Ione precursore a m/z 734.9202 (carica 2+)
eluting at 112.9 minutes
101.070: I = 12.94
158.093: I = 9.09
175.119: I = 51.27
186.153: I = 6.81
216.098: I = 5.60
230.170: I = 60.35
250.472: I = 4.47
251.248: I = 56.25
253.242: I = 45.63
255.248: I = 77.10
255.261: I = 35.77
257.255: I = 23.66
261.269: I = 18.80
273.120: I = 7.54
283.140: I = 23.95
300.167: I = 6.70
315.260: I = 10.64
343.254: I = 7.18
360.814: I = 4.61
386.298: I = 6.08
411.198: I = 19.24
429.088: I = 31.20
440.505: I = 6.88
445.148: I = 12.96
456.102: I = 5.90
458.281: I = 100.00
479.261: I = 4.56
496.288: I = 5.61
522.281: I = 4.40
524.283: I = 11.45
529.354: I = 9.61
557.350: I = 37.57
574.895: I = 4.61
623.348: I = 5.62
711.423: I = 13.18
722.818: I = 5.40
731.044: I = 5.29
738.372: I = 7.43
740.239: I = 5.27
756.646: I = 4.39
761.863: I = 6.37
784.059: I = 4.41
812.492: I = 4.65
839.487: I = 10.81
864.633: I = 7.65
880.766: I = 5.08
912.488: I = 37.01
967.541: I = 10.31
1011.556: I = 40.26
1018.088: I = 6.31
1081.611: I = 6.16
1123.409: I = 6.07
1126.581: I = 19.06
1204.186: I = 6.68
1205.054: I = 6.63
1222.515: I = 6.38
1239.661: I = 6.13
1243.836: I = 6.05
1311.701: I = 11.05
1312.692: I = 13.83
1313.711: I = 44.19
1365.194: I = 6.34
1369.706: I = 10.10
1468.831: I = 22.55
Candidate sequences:
1. [TMT6plex]-LDVPGQQLVDR 0.99
Modified residues: a TMT 6/10/11-plex tag on the N-terminus
Elemental formula: C61[13C]4H110N17[15N]O20
Theoretical neutral mass: 1467.8248 Da
Matched intensity: 48%
Bond coverage: 7 of 10
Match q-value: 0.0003
From protein: Uncharacterized protein (A0A3Q2DER1)
Taxon: Cyprinodon variegatus
Observed mass: 1467.826 Da
Peak labels: {"101.070": "imm. Q", "158.093": "y1-NH3", "175.119": "y1", "230.170": "tag ion", "273.120": "y2-NH3", "283.140": "int PGQ", "315.260": "a1", "343.254": "b1", "411.198": "int PGQQ", "458.281": "b2", "524.283": "int PGQQL", "529.354": "a3", "557.350": "b3", "623.348": "int PGQQLV", "711.423": "b5", "839.487": "b6", "912.488": "y8", "967.541": "b7", "1011.556": "y9", "1126.581": "y10", "1468.831": "precursor"}

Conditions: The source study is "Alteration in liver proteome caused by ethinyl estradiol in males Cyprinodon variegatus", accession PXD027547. Organism: Cyprinodon variegatus. The sample: run type: fraction series; material: liver; sex: male; TMT mix: 5 ethinyl estradiol 100 ng/L pools and 5 solvent control (DMSO) pools; time: 7 days exposure. Cleavage enzyme: trypsin. The spectra were recorded on LTQ Orbitrap Elite.